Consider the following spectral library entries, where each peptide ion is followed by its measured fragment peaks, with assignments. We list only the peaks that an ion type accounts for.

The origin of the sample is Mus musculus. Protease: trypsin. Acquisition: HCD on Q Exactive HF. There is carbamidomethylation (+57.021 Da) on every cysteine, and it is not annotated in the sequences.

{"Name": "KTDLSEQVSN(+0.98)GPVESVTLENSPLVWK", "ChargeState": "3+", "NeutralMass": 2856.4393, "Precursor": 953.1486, "mz": [129.102,130.085,147.112,159.091,169.133,183.148,185.091,187.143,197.127,201.123,211.144,215.138,258.107,326.169,333.190,642.400,674.324,729.429,802.393,843.465,901.459,972.510,988.485,1085.578,1103.509,1160.533,1186.635,1372.736], "intensity": [799,395,727,334,745,359,135,290,165,155,351,392,262,656,999,610,280,249,147,692,635,832,384,407,293,447,754,146], "annotation": ["y_1-H2O+","y_1-NH3+","y_1+","Imm-W","int(PV-CO)","int(PL-CO)","int(SP)","int(TL-CO)","int(PV)","int(LS)","int(PL)","int(TL)","int(EQ)","int(PVE)","y_2+","y_5+","b_6+","y_6+","b_7+","y_7+","b_8+","y_8+","b_9+","y_9+","b_10+","b_11+","y_10+","y_12+"]}
Confidence in the match: 98%

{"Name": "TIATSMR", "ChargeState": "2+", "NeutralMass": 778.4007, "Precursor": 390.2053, "mz": [158.092,175.118,187.143,191.084,215.138,219.079,242.113,260.123,289.132,306.159,376.163,393.190,477.211,494.237,547.264,565.274,678.358], "intensity": [51,141,999,28,83,25,47,18,59,15,53,33,11,101,71,705,24], "annotation": ["y_1-NH3+","y_1+","a_2+","int(SM-CO)","b_2+","int(SM)","int(ATS-H2O)","int(ATS)","y_2-NH3+","y_2+","y_3-NH3+","y_3+","y_4-NH3+","y_4+","y_5-H2O+","y_5+","y_6+"]}
Confidence in the match: 99%

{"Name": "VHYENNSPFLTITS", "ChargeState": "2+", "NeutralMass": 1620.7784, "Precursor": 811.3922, "mz": [120.081,136.075,207.097,237.134,400.193,413.676,757.321,826.342,844.352,1088.483,1201.559,1284.598,1285.586], "intensity": [999,271,540,523,248,217,311,369,734,457,268,534,298], "annotation": ["Imm-F","Imm-Y","y_2+","b_2+","b_3+","b_7-H2O++","b_6+","b_7-H2O+","b_7+","b_9+","b_10+","b_11-H2O+","b_11-NH3+"]}
Confidence in the match: 99%